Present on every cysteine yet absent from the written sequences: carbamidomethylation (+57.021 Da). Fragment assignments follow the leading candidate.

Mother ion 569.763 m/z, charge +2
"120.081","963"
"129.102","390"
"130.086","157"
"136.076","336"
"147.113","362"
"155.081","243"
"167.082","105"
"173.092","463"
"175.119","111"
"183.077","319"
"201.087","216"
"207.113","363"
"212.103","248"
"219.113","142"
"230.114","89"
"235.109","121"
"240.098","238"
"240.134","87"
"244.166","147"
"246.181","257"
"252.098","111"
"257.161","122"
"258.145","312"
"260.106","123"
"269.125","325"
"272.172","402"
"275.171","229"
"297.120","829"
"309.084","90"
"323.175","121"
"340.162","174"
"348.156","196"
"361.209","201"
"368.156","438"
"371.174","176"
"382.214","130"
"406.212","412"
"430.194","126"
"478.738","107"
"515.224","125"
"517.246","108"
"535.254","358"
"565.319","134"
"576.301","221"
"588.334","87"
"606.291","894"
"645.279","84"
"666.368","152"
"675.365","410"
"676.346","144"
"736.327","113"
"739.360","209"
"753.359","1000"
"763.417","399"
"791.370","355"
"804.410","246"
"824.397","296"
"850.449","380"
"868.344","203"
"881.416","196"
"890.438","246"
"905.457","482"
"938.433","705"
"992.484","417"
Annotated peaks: 147.113 -> y1 +K; 275.171 -> y2 +Q; 406.212 -> y3 +M; 535.254 -> y4 +E; 606.291 -> y5 +A; 753.359 -> y6 +F; 824.397 -> y7 +A; 881.416 -> y8 +G; 938.433 -> y9 +G; 201.087 -> b2 +EA; 129.102 -> y1-H2O; 130.086 -> y1-NH3; 257.161 -> y2-H2O; 258.145 -> y2-NH3; 517.246 -> y4-H2O; 736.327 -> y6-NH3; 183.077 -> b2-H2O; 240.098 -> b3-H2O; 297.120 -> b4-H2O; 368.156 -> b5-H2O; 515.224 -> b6-H2O; 173.092 -> a2; 230.114 -> a3; 219.113 -> int AF; 260.106 -> int MQ; 348.156 -> int FAE; 120.081 -> imm F
Putative peptide: EAGGAFAEMQK
Chance of being right: 99%
Alternative assignments: n/a
Mods: none
Monoisotopic mass: 1137.5125 Da
Share of listed intensity explained: 55%
Cleavages seen: 9 of 10
From protein: ATPase family AAA domain-containing protein (g.10836, A0A1B6FWS5)
Neutral mass: 1137.511 Da
Residues whose order the peaks leave open: E1-A2
Apparently also in the isolation window: FSTESNIDVK (2+, m/z 570.28): 235.109 -> b2; 246.181 -> y2; 361.209 -> y3; 588.334 -> y5; 675.365 -> y6; 804.410 -> y7; 905.457 -> y8; 992.484 -> y9

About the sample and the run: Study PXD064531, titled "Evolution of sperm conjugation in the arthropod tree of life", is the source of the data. Conditions of this sample: organism: Cuerna striata; material: spermatostyles (pooled from several males); extract: SDS-PAGE gel slice, in-gel tryptic digest; fraction: gel slice 4. Digestion protease: trypsin. Spectrometer: Orbitrap Fusion Lumos.